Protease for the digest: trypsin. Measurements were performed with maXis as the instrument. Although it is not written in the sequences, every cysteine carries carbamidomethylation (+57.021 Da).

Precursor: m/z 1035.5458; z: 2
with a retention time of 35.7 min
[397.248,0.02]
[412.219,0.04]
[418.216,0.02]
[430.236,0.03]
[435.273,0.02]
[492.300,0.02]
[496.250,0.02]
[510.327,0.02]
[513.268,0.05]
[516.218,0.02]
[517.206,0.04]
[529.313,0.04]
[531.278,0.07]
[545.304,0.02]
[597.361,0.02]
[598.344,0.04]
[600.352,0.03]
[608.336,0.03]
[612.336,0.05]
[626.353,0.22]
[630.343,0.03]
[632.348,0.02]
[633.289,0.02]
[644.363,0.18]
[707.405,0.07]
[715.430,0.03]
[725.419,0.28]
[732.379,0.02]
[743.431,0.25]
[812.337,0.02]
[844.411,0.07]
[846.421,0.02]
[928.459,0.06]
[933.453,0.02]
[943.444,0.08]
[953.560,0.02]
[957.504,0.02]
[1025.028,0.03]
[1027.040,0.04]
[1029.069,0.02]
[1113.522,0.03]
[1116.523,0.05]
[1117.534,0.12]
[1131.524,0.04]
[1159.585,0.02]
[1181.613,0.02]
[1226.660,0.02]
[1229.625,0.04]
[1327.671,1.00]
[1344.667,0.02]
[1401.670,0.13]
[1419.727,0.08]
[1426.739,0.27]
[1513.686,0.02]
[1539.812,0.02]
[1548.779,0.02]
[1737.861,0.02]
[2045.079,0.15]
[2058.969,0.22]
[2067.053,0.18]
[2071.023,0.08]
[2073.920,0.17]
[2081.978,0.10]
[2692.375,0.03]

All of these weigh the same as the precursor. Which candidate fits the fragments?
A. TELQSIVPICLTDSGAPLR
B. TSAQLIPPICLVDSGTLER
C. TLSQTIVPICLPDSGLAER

Best fit: C

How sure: 0.99
Assigned peaks:
* 545.304 = y5
* 844.411 = y8
* 957.504 = y9
* 1117.534 = y10
* 1327.671 = y12
* 1426.739 = y13
* 1539.812 = y14
* 430.236 = b4
* 531.278 = b5
* 644.363 = b6
* 743.431 = b7
* 953.560 = b9
* 412.219 = b4-H2O
* 513.268 = b5-H2O
* 626.353 = b6-H2O
* 725.419 = b7-H2O
* 1027.040 = p-NH3++